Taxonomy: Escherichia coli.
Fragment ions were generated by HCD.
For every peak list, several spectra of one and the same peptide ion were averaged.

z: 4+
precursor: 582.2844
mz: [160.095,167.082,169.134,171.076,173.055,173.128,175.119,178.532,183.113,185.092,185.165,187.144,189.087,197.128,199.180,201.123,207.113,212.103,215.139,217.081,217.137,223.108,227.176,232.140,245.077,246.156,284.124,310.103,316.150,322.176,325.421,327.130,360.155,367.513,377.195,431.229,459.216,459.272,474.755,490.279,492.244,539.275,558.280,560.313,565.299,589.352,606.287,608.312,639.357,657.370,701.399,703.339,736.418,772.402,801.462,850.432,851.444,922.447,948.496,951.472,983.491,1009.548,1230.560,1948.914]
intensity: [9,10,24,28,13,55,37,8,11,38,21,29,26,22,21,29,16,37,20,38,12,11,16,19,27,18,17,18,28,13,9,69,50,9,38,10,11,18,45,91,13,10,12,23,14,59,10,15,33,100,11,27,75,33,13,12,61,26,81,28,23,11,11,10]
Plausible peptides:
1) SLDELQDGSQVAVPN[Deamidated]DPTNLGR (40%)
2) SLDELQDGSQ[Deamidated]VAVPNDPTNLGR (25%)
3) SLDELQ[Deamidated]DGSQVAVPNDPTNLGR (25%)
The site of the modification is ambiguous.
From protein: D-methionine-binding lipoprotein MetQ (metQ, P28635)
Ion assignments, taking the likeliest candidate:
a2 173.128
y1 175.119
b2-18 183.113
b2 201.123
y2 232.140
b3 316.150
y4 459.272
b5 558.280
y5 560.313
y6-18 639.357
y6 657.370
y7 772.402